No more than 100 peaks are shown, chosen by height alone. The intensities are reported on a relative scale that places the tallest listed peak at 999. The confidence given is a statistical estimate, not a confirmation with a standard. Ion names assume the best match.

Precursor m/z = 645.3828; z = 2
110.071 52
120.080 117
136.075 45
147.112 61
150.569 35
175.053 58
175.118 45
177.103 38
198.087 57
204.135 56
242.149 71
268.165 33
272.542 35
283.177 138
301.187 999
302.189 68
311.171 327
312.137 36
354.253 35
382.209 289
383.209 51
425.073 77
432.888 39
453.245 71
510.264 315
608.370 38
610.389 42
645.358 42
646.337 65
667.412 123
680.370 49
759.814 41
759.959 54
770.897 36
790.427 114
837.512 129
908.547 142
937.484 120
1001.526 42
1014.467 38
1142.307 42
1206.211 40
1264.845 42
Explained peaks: y1 (147.112), b2 (198.087), y2 (204.135), int(AGL) (242.149), int(LGP) (268.165), a3 (283.177), y3 (301.187), y3+i (302.189), b3 (311.171), b4 (382.209), b4+i (383.209), b5 (453.245), b6 (510.264), y6 (610.389), y7 (667.412), b8 (680.370), y9 (837.512), y10 (908.547)
Hits:
- [Carbamyl]-GPLAAGLGPLVPGK, 0.99
PTMs: carbamylation on the N-terminus
Theoretical neutral mass: 1288.7503 Da
Precursor error: +0.6 ppm
Explained intensity: 69%
Protein match: Transcription factor MafG (MAFG, O15525)
Location: 131-144
Precursor neutral mass: 1288.751 Da
Order not fixed by the main ion series: G1-P2, P9-V11

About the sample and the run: Organism: Homo sapiens. Conditions of this sample: strain: U2OS; treatment: hydroxyurea; time: 2 h; extract: His10-SUMO-2 conjugate purification (denaturing). Proteins were cut into peptides with trypsin. Spectra were acquired by HCD fragmentation.